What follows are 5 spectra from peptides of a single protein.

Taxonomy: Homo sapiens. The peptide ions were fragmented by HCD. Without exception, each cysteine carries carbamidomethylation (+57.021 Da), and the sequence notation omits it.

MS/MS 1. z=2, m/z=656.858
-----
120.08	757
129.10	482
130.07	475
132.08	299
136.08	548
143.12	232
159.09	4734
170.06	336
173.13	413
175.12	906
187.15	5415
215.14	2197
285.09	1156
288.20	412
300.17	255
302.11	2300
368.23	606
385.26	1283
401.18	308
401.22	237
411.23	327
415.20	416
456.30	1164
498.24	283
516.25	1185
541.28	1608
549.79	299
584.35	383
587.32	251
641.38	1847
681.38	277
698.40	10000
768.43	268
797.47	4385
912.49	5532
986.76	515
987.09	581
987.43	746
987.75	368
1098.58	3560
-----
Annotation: 175.12 -> y1 +R | 288.20 -> y2 +L | 385.26 -> y3 +P | 456.30 -> y4 +A | 584.35 -> y5 +Q | 641.38 -> y6 +G | 698.40 -> y7 +G | 797.47 -> y8 +V | 912.49 -> y9 +D | 1098.58 -> y10 +W | 549.79 -> y10(2+) | 215.14 -> b2 +TL | 401.22 -> b3 +W | 516.25 -> b4 +D | 368.23 -> y3-NH3 | 681.38 -> y7-NH3 | 541.28 -> y10-NH3(2+) | 498.24 -> b4-H2O | 187.15 -> a2 | 300.17 -> internal LW | 302.11 -> internal WD | 415.20 -> internal LWD | 159.09 -> immonium W
Peptide: TLWDVGGQAPLR
Confidence: 99%

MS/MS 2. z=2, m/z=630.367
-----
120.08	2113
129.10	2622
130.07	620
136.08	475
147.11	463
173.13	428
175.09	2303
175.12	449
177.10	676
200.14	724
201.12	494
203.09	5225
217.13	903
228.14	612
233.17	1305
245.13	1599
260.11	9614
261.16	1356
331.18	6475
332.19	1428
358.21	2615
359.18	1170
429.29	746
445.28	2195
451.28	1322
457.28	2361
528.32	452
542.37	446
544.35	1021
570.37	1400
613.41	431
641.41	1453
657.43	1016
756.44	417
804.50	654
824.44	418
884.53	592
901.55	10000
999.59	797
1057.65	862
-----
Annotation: 147.11 -> y1 +K | 261.16 -> y2 +N | 445.28 -> y4 +LA | 544.35 -> y5 +V | 657.43 -> y6 +L | 804.50 -> y7 +F | 901.55 -> y8 +P | 451.28 -> y8(2+) | 1057.65 -> y10 +GV | 203.09 -> b2 +MA | 260.11 -> b3 +G | 359.18 -> b4 +V | 129.10 -> y1-H2O | 884.53 -> y8-NH3 | 175.09 -> a2 | 331.18 -> a4 | 217.13 -> internal PF-CO | 228.14 -> internal AGV | 245.13 -> internal PF | 358.21 -> internal PFL | 457.28 -> internal VPFL | 570.37 -> internal PFLVL | 641.41 -> internal PFLVLA | 120.08 -> immonium F
Peptide: MAGVPFLVLANK
Confidence: 99%

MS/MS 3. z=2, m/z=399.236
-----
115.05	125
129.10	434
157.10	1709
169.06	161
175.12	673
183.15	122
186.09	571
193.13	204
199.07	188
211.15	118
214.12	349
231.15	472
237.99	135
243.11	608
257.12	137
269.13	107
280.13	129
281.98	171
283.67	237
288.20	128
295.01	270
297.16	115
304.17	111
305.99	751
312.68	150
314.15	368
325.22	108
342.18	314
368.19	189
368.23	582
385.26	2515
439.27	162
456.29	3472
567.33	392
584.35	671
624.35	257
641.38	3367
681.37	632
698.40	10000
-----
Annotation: 175.12 -> y1 +R | 288.20 -> y2 +L | 385.26 -> y3 +P | 456.29 -> y4 +A | 584.35 -> y5 +Q | 641.38 -> y6 +G | 698.40 -> y7 +G | 157.10 -> b2 +VG | 214.12 -> b3 +G | 342.18 -> b4 +Q | 368.23 -> y3-NH3 | 439.27 -> y4-NH3 | 567.33 -> y5-NH3 | 624.35 -> y6-NH3 | 312.68 -> y6-NH3(2+) | 681.37 -> y7-NH3 | 129.10 -> a2 | 115.05 -> internal GG | 183.15 -> internal PL-CO | 186.09 -> internal GQ | 211.15 -> internal PL | 243.11 -> internal GGQ | 257.12 -> internal GQA | 297.16 -> internal QAP | 314.15 -> internal GGQA
Peptide: VGGQAPLR
Confidence: 99%

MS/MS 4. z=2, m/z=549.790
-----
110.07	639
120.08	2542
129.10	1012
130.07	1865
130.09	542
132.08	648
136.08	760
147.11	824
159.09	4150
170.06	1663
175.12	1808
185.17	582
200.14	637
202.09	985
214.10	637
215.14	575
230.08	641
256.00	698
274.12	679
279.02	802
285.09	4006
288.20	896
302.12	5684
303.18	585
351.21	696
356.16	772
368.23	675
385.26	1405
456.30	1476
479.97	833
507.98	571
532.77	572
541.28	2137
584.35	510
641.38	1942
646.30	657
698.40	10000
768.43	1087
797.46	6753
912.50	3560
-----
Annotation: 175.12 -> y1 +R | 288.20 -> y2 +L | 385.26 -> y3 +P | 456.30 -> y4 +A | 584.35 -> y5 +Q | 641.38 -> y6 +G | 698.40 -> y7 +G | 797.46 -> y8 +V | 912.50 -> y9 +D | 302.12 -> b2 +WD | 368.23 -> y3-NH3 | 274.12 -> a2 | 541.28 -> prec-NH3(2+) | 159.09 -> immonium W
Peptide: WDVGGQAPLR
Confidence: 99%

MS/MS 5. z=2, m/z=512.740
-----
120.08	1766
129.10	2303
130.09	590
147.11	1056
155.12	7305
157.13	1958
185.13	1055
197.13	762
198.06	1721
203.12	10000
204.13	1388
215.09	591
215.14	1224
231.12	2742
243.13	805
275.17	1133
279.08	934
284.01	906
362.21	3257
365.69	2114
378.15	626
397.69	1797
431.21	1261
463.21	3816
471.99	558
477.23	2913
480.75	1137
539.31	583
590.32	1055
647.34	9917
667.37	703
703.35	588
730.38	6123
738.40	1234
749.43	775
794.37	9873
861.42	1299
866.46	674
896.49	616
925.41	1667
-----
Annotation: 147.11 -> y1 +K | 204.13 -> y2 +G | 275.17 -> y3 +A | 362.21 -> y4 +S | 477.23 -> y5 +D | 590.32 -> y6 +L | 647.34 -> y7 +G | 794.37 -> y8 +M(ox) | 397.69 -> y8(2+) | 925.41 -> y9 +M | 463.21 -> y9(2+) | 231.12 -> b2 +VM | 378.15 -> b3 +M(ox) | 129.10 -> y1-H2O | 130.09 -> y1-NH3 | 730.38 -> y8-CH4SO | 365.69 -> y8-CH4SO(2+) | 861.42 -> y9-CH4SO | 431.21 -> y9-CH4SO(2+) | 203.12 -> a2 | 480.75 -> prec-CH4SO(2+) | 279.08 -> internal MM(ox)
Peptide: VMM(ox)GLDSAGK
Confidence: 90%

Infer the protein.
ADP-ribosylation factor-like protein 11 (ARL11, Q969Q4).

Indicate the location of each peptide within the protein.
VMMGLDSAGK (16-25), TLWDVGGQAPLR (60-71), WDVGGQAPLR (62-71), VGGQAPLR (64-71), MAGVPFLVLANK (112-123).

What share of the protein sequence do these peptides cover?
That is 34 of 196 residues, so 17%.